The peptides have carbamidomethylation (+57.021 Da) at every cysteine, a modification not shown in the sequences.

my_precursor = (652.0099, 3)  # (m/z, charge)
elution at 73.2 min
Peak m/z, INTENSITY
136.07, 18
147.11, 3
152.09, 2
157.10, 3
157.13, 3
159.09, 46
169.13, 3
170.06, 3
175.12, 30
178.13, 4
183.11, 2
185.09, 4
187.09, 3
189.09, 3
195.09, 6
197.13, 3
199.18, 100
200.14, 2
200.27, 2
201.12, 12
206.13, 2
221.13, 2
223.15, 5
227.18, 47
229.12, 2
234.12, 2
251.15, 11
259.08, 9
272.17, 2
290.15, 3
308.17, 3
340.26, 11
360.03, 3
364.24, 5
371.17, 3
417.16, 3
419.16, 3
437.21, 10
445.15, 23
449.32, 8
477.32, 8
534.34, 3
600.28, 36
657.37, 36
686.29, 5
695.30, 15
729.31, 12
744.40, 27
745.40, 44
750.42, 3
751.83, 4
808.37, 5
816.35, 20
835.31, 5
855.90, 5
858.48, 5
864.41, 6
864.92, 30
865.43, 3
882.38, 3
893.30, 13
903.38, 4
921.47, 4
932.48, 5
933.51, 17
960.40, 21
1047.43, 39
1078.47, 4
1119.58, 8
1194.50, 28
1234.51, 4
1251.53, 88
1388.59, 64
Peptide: LILLLHGFSGSSEYFDR - firm, 99%
PTMs: none | Precursor mass error: +4.2 ppm | Intensity explained: 60% | Backbone bonds with an ion: 14 of 16 | Source protein: AB hydrolase-1 domain-containing protein (SMACR_09322, A0A8S8ZMF7) | Location: 89-105 | Taxon: Sordaria macrospora | Observed mass: 1953.008 Da | Order not shown by the fragments: none
Peak identities:
136.07  Y immonium
175.12  y(1)
195.09  int(HG)
199.18  a(2)
223.15  int(LH-CO)
227.18  b(2)
251.15  int(LH)
290.15  y(2)
308.17  int(LHG)
340.26  b(3)
364.24  int(LLH)
437.21  y(3)
477.32  int(LLLH)
600.28  y(4)
686.29  y(12)-NH3 2+
729.31  y(5)
816.35  y(6)
855.90  y(15)-NH3 2+
864.41  y(15) 2+
903.38  y(7)
960.40  y(8)
1047.43  y(9)
1194.50  y(10)
1234.51  y(11)-NH3
1251.53  y(11)
1388.59  y(12)

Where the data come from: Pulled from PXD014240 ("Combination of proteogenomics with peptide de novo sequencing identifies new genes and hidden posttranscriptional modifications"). The material is from Sordaria macrospora. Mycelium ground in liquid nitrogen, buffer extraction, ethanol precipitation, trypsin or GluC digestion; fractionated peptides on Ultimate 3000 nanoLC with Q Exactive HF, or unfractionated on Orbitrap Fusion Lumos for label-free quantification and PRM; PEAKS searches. Sample conditions: strain: R19027 (wild type); genotype: wild type; genome: PRJNA391581; material: mycelium; time: 7 days; medium: BMM liquid medium; method: trypsin digestion, pH 8. The proteins underwent trypsin digestion.